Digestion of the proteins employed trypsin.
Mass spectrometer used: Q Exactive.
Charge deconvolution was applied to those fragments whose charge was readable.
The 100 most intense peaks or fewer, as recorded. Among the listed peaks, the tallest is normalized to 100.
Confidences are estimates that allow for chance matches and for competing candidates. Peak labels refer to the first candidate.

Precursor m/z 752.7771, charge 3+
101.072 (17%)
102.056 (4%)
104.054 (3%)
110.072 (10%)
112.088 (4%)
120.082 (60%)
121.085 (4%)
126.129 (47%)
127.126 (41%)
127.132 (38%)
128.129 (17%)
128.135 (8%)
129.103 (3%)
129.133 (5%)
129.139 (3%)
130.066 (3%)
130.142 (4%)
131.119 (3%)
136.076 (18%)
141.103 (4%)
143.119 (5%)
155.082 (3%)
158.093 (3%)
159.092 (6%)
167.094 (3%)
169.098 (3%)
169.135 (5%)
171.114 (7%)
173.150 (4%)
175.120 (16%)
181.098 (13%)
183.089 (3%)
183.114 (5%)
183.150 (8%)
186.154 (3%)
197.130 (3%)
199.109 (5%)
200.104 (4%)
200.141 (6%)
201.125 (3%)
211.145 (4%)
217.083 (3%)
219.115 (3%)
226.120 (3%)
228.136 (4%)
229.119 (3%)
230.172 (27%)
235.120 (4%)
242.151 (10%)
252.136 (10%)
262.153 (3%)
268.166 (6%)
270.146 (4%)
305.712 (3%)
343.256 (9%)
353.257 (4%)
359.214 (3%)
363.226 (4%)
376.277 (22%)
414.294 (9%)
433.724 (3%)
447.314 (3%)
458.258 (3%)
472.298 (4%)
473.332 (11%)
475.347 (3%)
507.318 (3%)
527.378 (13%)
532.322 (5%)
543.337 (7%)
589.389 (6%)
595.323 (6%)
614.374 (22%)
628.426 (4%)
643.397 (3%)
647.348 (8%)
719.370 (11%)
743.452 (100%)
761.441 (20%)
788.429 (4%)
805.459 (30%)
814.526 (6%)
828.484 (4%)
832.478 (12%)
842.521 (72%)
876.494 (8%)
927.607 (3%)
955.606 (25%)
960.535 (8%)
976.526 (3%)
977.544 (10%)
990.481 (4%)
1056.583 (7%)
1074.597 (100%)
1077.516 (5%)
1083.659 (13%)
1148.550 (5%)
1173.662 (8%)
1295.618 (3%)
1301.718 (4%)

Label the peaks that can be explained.
175.120 = y1 +R; 262.153 = y2 +S; 595.323 = y5 +GIY; 805.459 = y7 +PI; 876.494 = y8 +A; 977.544 = y9 +T; 1074.597 = y10 +P; 1173.662 = y11 +V; 1301.718 = y12 +Q; 343.256 = b1 +(+229.16)-L; 414.294 = b2 +A; 527.378 = b3 +L; 628.426 = b4 +T; 743.452 = b5 +D; 842.521 = b6 +V; 955.606 = b7 +I; 1083.659 = b8 +Q; 158.093 = y1-NH3; 788.429 = y7-NH3; 1056.583 = y10-H2O; 814.526 = a6; 927.607 = a7; 141.103 = internal-AP-CO; 143.119 = internal-IG-CO; 169.098 = internal-AP; 169.135 = internal-VP-CO; 171.114 = internal-IG; 181.098 = internal-PT-H2O; 183.150 = internal-PI-CO; 197.130 = internal-VP; 199.109 = internal-PT; 200.141 = internal-QV-CO; 211.145 = internal-PI; 217.083 = internal-TD; 228.136 = internal-QV; 242.151 = internal-IQ; 252.136 = internal-PTA-H2O; 268.166 = internal-PIG; 270.146 = internal-PTA; 101.072 = Imm-Q; 112.088 = Imm-R-NH3; 136.076 = Imm-Y; 230.172 = intact tag; 126.129 = reporter ion; 127.126 = reporter ion; 127.132 = reporter ion; 128.129 = reporter ion; 128.135 = reporter ion; 129.133 = reporter ion; 129.139 = reporter ion; 130.142 = reporter ion

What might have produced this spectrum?
  (+229.16)-LALTDVIQVPTAPIGIYSR (prob. 99%)

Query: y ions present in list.
y1, y2, y5, y7, y8, y9, y10, y11 and y12.

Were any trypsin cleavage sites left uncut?
No site was missed.